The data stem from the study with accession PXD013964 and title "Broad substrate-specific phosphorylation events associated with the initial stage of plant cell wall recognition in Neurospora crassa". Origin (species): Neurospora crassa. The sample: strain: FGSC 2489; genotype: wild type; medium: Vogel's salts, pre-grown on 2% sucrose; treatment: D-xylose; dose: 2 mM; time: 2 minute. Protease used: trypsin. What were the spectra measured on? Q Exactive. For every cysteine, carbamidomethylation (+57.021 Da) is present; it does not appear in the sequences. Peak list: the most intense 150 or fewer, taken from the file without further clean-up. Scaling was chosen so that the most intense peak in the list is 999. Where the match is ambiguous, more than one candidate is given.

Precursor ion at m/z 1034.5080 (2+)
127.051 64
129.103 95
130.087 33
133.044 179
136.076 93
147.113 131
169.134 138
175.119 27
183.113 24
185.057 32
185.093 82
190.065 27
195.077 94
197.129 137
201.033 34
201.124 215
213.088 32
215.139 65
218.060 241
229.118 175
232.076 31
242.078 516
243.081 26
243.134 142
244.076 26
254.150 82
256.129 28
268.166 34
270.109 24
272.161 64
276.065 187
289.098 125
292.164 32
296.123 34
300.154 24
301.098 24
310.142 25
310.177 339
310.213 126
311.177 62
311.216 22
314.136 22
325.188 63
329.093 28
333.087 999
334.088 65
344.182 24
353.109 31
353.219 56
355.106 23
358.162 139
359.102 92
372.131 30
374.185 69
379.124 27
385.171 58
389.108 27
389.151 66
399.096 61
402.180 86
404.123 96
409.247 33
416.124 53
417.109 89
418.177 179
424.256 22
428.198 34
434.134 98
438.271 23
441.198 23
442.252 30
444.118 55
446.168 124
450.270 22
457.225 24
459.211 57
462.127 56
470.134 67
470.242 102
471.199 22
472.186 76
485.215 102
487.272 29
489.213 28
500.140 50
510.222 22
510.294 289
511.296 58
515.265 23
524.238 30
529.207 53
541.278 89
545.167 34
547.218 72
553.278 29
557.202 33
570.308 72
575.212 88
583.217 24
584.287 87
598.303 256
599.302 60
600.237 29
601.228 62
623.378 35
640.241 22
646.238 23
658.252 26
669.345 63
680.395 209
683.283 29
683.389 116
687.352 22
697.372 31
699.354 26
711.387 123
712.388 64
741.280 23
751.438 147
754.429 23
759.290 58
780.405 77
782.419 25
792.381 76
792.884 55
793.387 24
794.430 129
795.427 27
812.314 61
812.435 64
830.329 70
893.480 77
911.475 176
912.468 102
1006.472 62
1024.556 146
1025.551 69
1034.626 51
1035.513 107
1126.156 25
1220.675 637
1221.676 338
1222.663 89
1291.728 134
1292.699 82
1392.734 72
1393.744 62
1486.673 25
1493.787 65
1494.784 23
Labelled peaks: 333.09 b3, 1220.68 y11, 310.18 y2, 1221.68 y11 M+1, 510.29 y4, 598.30 internal-PVLCAG, 218.06 b2, 680.40 y6, 133.04 imm. C(cam), 418.18 a4, 911.48 y8, 751.44 y7, 1024.56 y9, 358.16 internal-DLE, 1291.73 y12, 147.11 y1, 310.21 internal-PVL, 289.10 internal-CAG, 446.17 b4, 470.24 internal-PVLC, 129.10 y1-H2O, 136.08 imm. Y, 541.28 internal-PVLCA, 575.21 b5, 402.18 internal-LCAG, 254.15 internal-GIT-H2O, 547.22 a5, 1392.73 y13, 830.33 b8-H2O, 1025.55 y9 M+1, 389.15 internal-CDL, 334.09 b3 M+1, 1493.79 y14, 272.16 internal-GIT, 1393.74 y13 M+1, 311.18 y2 M+1, 599.30 internal-PVLCAG M+1, 759.29 b7-H2O, 511.30 y4 M+1, 459.21 internal-DLET, 623.38 y5, 268.17 internal-APV, 557.20 b5-H2O, 409.25 y3, 130.09 y1-NH3, 292.16 y2-H2O, 190.07 a2, 658.25 b6-H2O, 344.18 internal-LET, 1494.78 y14 M+1, 311.22 internal-PVL M+1
Peptide call: GCDLETTAPVLCAGITVYK
Est. probability: 99%
Error: -0.1 ppm
Matched intensity: 53%
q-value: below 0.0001
Protein: Alcohol dehydrogenase 1 (adh-1, Q9P6C8)
Protein's organism: Neurospora crassa